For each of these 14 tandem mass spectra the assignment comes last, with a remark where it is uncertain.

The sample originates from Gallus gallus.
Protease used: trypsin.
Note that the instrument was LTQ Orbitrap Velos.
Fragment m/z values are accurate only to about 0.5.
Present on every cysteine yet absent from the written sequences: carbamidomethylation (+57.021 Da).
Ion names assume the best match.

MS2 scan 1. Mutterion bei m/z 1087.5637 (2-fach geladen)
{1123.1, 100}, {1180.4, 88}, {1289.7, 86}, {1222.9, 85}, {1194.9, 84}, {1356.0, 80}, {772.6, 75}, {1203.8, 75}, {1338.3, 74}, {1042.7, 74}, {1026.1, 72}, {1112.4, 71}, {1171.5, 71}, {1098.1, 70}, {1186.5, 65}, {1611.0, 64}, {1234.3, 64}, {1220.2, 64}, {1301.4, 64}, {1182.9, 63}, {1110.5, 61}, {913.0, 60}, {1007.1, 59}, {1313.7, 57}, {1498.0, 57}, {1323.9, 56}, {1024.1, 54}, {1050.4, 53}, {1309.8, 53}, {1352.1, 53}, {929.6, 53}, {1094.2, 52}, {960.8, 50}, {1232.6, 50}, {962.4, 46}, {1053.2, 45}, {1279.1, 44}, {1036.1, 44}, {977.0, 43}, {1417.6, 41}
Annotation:
772.6	b7
1232.6	y11
1289.7	y12
1498.0	b14
1611.0	b15
Suggested sequence: (ac)-MDLSVIAIGDVQNVLSAMQK (very likely, 90%)

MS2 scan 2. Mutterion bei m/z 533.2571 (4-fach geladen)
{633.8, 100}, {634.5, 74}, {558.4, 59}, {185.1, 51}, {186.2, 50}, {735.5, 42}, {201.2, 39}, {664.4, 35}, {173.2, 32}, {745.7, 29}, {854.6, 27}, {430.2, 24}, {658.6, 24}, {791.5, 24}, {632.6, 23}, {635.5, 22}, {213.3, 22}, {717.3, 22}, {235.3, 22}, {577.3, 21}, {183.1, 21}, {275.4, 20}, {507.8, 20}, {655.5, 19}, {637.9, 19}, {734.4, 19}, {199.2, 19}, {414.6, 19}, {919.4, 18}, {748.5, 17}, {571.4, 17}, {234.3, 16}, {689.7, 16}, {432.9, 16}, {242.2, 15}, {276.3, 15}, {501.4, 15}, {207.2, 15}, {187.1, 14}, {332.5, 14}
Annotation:
234.3	y2
430.2	b4
432.9	b8^2
577.3	b5
633.8	y10^2
664.4	b6
717.3	b7-H2O
735.5	b7
791.5	b14-H2O^2
919.4	y7
Suggested sequence: GKEDFSAEPLHFLQCHSK (very likely, 90%)

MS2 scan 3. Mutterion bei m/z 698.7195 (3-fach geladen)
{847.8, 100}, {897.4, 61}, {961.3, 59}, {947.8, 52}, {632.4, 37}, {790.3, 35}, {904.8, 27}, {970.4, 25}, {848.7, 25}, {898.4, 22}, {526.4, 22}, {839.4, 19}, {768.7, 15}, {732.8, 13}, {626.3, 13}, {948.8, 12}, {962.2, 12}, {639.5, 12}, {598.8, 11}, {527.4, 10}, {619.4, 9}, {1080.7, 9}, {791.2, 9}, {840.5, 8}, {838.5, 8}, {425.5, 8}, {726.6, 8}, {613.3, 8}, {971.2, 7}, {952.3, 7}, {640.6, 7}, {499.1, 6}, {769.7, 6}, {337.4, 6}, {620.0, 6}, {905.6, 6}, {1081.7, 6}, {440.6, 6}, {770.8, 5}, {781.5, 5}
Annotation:
425.5	y3
526.4	y4
598.8	y15^3
613.3	b6-H2O
619.4	y10^2
632.4	y16^3
639.5	y5
640.6	y5 iso1
732.8	y12^2
768.7	y6
769.7	y6 iso1
790.3	y13^2
839.4	b8-H2O
840.5	b8-H2O iso1
847.8	y14^2
897.4	y7 or y15^2
904.8	b16-H2O^2
947.8	y16^2
961.3	b17-H2O^2
970.4	b17^2
1080.7	b10-H2O
Suggested sequence: EATVDDLIKIVEELTRIH (near certain, 99%)

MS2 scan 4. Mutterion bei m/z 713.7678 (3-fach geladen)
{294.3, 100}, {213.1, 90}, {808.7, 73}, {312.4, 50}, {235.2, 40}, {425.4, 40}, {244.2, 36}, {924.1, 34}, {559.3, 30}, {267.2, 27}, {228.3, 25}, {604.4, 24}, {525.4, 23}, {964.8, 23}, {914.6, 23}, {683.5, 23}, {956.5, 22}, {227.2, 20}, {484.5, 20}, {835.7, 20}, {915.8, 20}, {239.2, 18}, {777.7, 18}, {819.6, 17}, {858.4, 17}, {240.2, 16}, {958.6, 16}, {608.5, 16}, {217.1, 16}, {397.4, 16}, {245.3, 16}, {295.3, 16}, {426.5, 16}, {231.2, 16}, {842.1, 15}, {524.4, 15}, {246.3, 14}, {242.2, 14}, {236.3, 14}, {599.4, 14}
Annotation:
213.1	b2
294.3	y2
312.4	b3
397.4	a4
425.4	b4
426.5	b4 iso1
524.4	b5
608.5	y5
808.7	y14^2
835.7	y7
858.4	y15^2
914.6	y16^2
924.1	b17^2
Suggested sequence: VLVLVPTRELAIQVAKDFK (very likely, 90%)

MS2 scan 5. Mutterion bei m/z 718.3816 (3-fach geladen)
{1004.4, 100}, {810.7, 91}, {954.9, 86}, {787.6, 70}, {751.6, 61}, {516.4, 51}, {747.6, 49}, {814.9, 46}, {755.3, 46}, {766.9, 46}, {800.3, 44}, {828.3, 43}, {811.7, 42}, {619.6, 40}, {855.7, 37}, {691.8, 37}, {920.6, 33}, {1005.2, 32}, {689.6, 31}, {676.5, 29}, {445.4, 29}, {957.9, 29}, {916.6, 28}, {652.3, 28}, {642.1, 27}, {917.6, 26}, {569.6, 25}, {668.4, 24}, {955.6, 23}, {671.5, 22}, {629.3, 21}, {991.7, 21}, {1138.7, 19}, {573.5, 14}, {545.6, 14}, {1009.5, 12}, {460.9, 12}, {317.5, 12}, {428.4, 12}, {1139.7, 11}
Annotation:
317.5	y3
428.4	y4-NH3
445.4	y4
460.9	b8^2
516.4	y5
619.6	b11^2
747.6	y14^2
787.6	y8
810.7	b15-H2O^2
916.6	y9
920.6	b8
954.9	b18^2
1004.4	b19^2
1138.7	b10
1139.7	b10 iso1
Suggested sequence: MTENALLFAFVEGTLAQAVK (near certain, 99%)

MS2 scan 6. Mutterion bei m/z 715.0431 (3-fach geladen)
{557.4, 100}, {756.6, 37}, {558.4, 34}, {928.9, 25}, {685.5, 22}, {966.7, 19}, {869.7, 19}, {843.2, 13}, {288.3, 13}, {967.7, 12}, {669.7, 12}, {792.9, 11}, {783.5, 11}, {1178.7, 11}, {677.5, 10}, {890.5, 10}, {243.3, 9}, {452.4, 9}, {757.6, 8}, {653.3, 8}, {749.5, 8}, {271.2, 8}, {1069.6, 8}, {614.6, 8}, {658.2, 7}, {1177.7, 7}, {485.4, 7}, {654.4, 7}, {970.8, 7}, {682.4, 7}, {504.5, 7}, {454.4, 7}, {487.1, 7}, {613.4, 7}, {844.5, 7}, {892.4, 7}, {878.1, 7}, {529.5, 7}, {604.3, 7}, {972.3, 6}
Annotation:
288.3	b2
452.4	y13^3
557.4	y5
558.4	y5 iso1
613.4	y12^2
653.3	y19^3
677.5	y13^2
685.5	y6
756.6	y7
757.6	y7 iso1
869.7	y8
928.9	y18^2
966.7	y9
967.7	y9 iso1
1177.7	b11
Suggested sequence: WTGDTNDKSTAPIAKPLATR (very likely, 90%)

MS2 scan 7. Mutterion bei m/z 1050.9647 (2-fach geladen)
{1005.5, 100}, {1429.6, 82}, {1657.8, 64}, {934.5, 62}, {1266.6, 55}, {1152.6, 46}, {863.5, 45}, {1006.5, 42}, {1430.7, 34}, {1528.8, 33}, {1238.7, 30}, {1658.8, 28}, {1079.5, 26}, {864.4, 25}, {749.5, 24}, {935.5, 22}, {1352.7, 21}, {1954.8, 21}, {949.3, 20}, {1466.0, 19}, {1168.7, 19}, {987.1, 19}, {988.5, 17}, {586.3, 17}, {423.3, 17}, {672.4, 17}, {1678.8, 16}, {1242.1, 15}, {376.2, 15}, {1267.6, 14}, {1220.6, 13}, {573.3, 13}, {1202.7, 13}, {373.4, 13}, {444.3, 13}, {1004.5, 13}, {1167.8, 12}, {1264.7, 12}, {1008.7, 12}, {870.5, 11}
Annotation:
423.3	y3
444.3	b5
573.3	b6
586.3	y4
672.4	b7
749.5	y5
863.5	y6
864.4	y6 iso1
934.5	y7
935.5	y7 iso1
988.5	y8-NH3
1005.5	y8
1006.5	y8 iso1
1079.5	b10-NH3
1152.6	y9
1167.8	b11
1220.6	b12-H2O
1238.7	b12
1266.6	y10
1267.6	y10 iso1
1352.7	b13
1429.6	y11
1430.7	y11 iso1
1528.8	y12
1657.8	y13
1658.8	y13 iso1
1678.8	b15
1954.8	b17
Suggested sequence: TDGAVEVYNFAANYYM(ox)EK (near certain, 99%)

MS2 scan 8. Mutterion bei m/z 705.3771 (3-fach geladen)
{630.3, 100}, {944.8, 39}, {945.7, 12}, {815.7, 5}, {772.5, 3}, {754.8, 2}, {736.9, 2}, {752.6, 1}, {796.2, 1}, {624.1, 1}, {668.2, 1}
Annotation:
630.3	y16^3
944.8	y16^2
Suggested sequence: LLPSLATSLEEIFTHWEK (toss-up, 60%)

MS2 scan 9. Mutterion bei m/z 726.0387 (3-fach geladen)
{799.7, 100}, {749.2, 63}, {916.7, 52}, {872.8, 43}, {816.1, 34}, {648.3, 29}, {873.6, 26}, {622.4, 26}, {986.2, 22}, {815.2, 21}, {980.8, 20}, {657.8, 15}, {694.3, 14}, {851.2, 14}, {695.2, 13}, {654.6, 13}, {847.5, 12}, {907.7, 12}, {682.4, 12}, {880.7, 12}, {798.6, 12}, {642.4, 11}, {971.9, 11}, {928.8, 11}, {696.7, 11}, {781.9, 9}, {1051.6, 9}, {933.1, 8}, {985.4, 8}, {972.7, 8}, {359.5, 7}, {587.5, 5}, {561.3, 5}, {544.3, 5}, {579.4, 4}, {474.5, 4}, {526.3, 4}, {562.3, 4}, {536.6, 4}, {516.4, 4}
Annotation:
359.5	y3
474.5	y4
561.3	b5-H2O
579.4	b5
587.5	y5
682.4	y6-H2O
749.2	y13^2
799.7	y14^2
847.5	y7
872.8	y15^2
907.7	y16-H2O^2
916.7	y16^2
980.8	y17^2
Suggested sequence: TDQSFTSPPPRDFLLDIAR (near certain, 99%)

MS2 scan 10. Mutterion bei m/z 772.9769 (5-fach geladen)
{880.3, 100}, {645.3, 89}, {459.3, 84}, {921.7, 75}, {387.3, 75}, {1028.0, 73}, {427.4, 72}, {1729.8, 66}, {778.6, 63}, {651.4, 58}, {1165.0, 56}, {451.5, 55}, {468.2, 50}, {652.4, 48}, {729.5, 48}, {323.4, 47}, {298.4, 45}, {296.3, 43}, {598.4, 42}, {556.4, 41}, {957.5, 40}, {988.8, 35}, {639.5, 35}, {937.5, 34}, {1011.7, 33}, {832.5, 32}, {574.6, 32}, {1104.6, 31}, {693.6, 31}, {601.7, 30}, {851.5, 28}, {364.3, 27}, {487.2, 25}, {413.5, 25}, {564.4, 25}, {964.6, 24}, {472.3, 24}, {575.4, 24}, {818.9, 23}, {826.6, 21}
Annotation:
364.3	y3
387.3	b4
451.5	y4
556.4	y10^2
564.4	y5
651.4	y6
818.9	y14^2
851.5	y8
964.6	y9
Suggested sequence: ALDSVLEEHLESAMDRANQDIFHQFISLSLSCGK (very likely, 90%)

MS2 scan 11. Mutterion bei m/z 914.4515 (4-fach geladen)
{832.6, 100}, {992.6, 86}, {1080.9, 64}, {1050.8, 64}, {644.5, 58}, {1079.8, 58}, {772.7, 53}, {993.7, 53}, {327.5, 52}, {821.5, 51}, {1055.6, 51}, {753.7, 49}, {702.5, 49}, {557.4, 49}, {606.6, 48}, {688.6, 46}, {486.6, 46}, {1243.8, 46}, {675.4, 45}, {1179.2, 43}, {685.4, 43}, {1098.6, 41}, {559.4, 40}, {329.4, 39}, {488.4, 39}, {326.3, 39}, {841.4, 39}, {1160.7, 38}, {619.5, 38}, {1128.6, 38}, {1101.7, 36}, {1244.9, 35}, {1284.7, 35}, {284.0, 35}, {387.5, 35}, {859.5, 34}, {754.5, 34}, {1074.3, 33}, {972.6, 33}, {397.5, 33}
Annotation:
387.5	y3
486.6	y4
557.4	y5
685.4	y6
832.6	y7
992.6	y8
993.7	y8 iso1
1079.8	y9
Suggested sequence: GLHKLQDNFDCFADKLQDPAVYSCFQAVLVR (very likely, 90%)

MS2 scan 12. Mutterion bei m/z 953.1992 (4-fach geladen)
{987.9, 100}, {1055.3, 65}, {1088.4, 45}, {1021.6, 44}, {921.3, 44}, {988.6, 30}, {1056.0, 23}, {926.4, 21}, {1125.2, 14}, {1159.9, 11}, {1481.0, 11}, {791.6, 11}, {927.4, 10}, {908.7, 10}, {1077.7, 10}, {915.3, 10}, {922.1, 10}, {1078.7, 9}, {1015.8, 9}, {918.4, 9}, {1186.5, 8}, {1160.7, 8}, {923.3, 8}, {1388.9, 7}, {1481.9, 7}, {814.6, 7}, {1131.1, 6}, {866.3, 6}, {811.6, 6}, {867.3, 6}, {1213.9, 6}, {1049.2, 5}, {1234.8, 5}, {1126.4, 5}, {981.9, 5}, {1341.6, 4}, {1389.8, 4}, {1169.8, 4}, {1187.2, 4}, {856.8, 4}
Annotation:
926.4	y24^3
987.9	y26^3
1021.6	y27^3
1055.3	y28^3
1088.4	y9
1159.9	y31^3
1169.8	y20^2
1388.9	y24^2
1481.0	y26^2
Suggested sequence: FSVSQVTTPSPIVEEQNAGMKDMNMEEKNADQVR (toss-up, 45%)

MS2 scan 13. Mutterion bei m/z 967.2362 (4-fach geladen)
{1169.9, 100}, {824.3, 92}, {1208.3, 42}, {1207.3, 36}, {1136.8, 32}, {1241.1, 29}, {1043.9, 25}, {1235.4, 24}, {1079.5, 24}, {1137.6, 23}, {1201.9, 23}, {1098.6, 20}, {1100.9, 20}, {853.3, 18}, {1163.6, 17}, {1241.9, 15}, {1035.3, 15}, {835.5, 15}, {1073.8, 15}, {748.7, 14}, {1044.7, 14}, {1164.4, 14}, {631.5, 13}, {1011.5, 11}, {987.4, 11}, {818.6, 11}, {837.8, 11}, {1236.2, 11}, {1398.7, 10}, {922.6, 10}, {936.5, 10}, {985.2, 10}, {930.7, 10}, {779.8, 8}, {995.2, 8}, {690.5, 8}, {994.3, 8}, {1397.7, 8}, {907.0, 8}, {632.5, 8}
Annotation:
631.5	y6
835.5	y8
985.2	b18-H2O^2
994.3	b18^2
1043.9	b19^2
1079.5	y10
1136.8	y11
1137.6	y11 iso1
1207.3	b35^3
1235.4	b23^2
1397.7	y14
Suggested sequence: IIPDKGQTSDFHVYNIASVLGNVSSSGEDGFGNVLTK (very likely, 90%)

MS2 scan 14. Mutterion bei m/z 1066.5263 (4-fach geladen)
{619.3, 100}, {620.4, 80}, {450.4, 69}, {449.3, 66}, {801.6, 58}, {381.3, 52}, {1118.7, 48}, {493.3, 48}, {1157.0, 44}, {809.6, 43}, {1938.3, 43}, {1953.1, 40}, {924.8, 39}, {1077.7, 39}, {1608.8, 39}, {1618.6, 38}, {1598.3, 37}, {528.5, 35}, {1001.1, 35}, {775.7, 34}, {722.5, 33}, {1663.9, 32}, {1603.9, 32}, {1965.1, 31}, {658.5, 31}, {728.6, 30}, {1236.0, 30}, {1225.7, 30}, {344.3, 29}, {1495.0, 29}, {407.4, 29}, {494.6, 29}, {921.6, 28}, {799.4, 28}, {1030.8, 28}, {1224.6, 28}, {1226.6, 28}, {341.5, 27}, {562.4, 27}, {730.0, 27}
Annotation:
449.3	y3
562.4	y4
619.3	y5
722.5	b6
1077.7	y9
1224.6	y10
1965.1	b34^2
Suggested sequence: TQLEHILLRPDTYIGSVETVTQQMWVFDEDVGLNCR (toss-up, 60%)